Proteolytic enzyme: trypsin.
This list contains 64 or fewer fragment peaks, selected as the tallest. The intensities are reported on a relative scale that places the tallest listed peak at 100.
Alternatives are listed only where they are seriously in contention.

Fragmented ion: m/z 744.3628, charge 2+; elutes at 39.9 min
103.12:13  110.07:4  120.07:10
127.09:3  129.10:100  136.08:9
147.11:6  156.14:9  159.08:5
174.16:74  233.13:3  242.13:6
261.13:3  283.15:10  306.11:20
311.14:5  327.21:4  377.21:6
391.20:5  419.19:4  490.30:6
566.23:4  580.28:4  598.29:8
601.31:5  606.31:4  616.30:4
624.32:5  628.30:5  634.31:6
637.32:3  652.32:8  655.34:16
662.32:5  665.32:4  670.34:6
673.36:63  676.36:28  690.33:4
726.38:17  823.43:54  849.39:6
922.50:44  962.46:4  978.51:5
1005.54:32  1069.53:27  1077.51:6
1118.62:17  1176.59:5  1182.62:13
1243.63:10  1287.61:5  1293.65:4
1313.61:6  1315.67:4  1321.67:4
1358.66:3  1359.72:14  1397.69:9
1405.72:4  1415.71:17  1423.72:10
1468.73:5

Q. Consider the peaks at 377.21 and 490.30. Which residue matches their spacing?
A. Gap of 113.09 observed, consistent with residue mass 113.08 for leucine or isoleucine (L/I).

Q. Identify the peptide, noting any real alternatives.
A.
1. TGM[+15.9949]IM[+15.9949]VFGEITTR (prob. 0.99)

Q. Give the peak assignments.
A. y3 (377.21), y4 (490.30), y6 (676.36), y7 (823.43), y8 (922.50), y9 (1069.53), y10 (1182.62), b3 (306.11), b4 (419.19), b5 (566.23), b12 (1313.61), y9-CH4SO (1005.54), y10-CH4SO (1118.62), a4 (391.20)

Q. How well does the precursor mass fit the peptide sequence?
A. Calculation gives m/z 744.3653, hence an error of -3.3 ppm.